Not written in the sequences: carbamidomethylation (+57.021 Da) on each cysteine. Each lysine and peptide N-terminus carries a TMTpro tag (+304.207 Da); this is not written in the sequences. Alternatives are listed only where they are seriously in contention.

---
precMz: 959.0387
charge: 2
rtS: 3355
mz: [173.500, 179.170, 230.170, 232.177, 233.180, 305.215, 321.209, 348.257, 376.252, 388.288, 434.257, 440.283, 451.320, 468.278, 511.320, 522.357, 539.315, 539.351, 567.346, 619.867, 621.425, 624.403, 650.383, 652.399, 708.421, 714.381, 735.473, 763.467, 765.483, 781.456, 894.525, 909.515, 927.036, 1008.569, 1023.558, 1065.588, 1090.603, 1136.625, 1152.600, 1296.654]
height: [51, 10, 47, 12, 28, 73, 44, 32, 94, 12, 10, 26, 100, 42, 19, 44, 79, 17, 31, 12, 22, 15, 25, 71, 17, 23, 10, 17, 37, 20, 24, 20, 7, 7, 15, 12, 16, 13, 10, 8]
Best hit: AYLLENGACVAK
Certainty: 0.99
Molecular formula: C73[13C]14H143N17[15N]4O24S
Share of listed intensity explained: 61%
Cleavages seen: 11 of 11
Protein match: Regulating synaptic membrane exocytosis protein 3 (Rims3, Q9JIR3)
Organism: Rattus norvegicus
Observed mass: 1916.063 Da
Order taken from the database: none
Ions assigned:
- 305.215: tag ion
- 348.257: a1
- 376.252: b1
- 451.320: y1
- 511.320: a2
- 522.357: y2
- 539.315: b2
- 621.425: y3
- 624.403: a3
- 652.399: b3
- 765.483: b4
- 781.456: y4
- 894.525: b5
- 909.515: y6
- 1008.569: b6
- 1023.558: y7
- 1065.588: b7
- 1136.625: b8
- 1152.600: y8
- 1296.654: b9

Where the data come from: The sample was taken from Rattus norvegicus. Sample conditions: material: whole brain. Protein cleavage by trypsin. Instrument and fragmentation method: Orbitrap Fusion, HCD.